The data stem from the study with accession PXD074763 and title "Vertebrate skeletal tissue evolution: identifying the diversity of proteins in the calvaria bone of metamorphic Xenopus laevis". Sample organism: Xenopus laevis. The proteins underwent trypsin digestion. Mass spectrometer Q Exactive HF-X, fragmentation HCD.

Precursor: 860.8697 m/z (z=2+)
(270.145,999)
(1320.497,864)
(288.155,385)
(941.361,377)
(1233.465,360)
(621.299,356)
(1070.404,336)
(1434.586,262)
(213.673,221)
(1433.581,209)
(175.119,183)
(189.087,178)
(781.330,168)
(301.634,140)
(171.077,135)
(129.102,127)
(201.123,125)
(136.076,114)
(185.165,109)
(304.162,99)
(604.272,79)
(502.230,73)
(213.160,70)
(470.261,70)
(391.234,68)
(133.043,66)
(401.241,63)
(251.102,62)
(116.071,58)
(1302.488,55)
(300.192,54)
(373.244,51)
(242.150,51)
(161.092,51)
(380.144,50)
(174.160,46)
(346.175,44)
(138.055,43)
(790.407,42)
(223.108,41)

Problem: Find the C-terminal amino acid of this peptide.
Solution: Arginine (R).

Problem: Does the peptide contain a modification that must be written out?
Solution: Yes. Present: carbamidomethylation on C8 and carbamidomethylation on C9.

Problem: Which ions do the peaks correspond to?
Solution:
- y1, 175.119
- y2, 304.162
- y5, 621.299
- y6, 781.330
- y7, 941.361
- y8, 1070.404
- y9, 1233.465
- y10, 1320.497
- y11, 1433.581
- b2, 189.087
- b3, 288.155
- b4, 401.241
- y5-NH3, 604.272
- y10-H2O, 1302.488
- b2-H2O, 171.077
- b3-H2O, 270.145
- b5-H2O, 470.261
- a2, 161.092
- a4, 373.244
- int(VI-CO), 185.165
- int(TV), 201.123
- int(VI), 213.160
- int(SY-CO), 223.108
- int(SY), 251.102
- int(VIS), 300.192
- int(SYE), 380.144
- immonium C(cam), 133.043
- immonium Y, 136.076
- y11 isotope, 1434.586

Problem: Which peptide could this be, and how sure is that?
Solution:
* STVISYEC(+57.02)C(+57.02)PGYER (confidence 99%)

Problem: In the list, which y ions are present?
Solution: y1, y2, y5, y6, y7, y8, y9, y10 and y11.

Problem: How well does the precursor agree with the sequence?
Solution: Theoretical m/z 860.8689; mass error +0.9 ppm.

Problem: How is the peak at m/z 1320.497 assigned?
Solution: The ion y10 gives the peak at m/z 1320.497; it corresponds to the last 10 residues (SYECCPGYER), charge 1+.

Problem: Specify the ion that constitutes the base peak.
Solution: m/z: 270.145 | Ion: b3-H2O | Description: the first 3 residues (STV), charge 1+ after loss of water